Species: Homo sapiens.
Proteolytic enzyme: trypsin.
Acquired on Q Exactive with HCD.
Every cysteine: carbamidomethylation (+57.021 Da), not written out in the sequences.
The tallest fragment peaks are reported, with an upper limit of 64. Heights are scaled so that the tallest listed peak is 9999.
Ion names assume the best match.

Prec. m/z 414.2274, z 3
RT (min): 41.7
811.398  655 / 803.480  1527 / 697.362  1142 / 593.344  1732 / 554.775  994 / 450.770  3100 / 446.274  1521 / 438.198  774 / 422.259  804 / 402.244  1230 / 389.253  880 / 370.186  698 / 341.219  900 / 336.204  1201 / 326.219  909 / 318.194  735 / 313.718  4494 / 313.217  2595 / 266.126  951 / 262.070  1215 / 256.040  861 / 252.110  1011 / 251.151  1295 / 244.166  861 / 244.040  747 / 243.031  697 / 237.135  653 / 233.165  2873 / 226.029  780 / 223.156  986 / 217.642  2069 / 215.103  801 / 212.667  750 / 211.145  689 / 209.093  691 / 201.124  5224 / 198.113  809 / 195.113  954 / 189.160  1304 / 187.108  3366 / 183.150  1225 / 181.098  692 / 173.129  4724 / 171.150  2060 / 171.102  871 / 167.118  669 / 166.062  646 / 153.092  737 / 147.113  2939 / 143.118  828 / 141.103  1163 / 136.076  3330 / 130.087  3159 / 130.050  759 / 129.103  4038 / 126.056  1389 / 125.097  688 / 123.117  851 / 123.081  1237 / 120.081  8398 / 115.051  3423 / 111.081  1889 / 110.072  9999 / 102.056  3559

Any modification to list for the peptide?
Yes, this peptide carries a diglycine remnant of ubiquitin on K10.

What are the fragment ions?
147.113 (y1+ +K), 389.253 (y2+ +K(gg)), 446.274 (y3+ +G), 593.344 (y4+ +F), 803.480 (y6+ +PL), 402.244 (y6++), 450.770 (y7++ +P), 115.051 (b2+ +GG), 438.198 (b5+ +EPP), 129.103 (y1-H2O+), 130.087 (y1-NH3+), 102.056 (imm E), 120.081 (imm F)

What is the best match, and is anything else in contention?
1. GGEPPPLFGK(gg)K [secure, 99%]

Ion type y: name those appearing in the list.
y1, y2, y3, y4, y6 and y7.

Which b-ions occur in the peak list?
b2 and b5.